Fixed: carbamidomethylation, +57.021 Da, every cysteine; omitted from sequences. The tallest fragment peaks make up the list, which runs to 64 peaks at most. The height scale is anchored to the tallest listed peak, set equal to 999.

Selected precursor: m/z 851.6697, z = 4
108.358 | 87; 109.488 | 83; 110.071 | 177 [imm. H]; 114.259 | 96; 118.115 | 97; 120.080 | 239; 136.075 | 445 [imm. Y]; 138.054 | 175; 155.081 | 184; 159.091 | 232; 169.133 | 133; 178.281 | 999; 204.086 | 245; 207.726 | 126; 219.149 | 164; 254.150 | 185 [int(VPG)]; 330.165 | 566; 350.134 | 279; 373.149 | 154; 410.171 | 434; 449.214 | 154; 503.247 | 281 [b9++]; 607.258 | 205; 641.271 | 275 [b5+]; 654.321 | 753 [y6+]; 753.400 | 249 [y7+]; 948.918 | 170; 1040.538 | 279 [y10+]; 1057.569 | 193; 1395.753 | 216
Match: PHDYQPLPGMSENPSVYVPGVVSTVVPDSAHK
Est. probability: 0.60
Competing matches: other, probability 0.40
Neutral mass: 3402.650 Da

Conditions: The sample comes from Homo sapiens. Sample details: material: conditioned medium; strain: follower subpopulation. Peptides were generated by digestion with trypsin. Instrument and fragmentation method: Thermo Orbitrap Fusion Lumos Tribrid, HCD.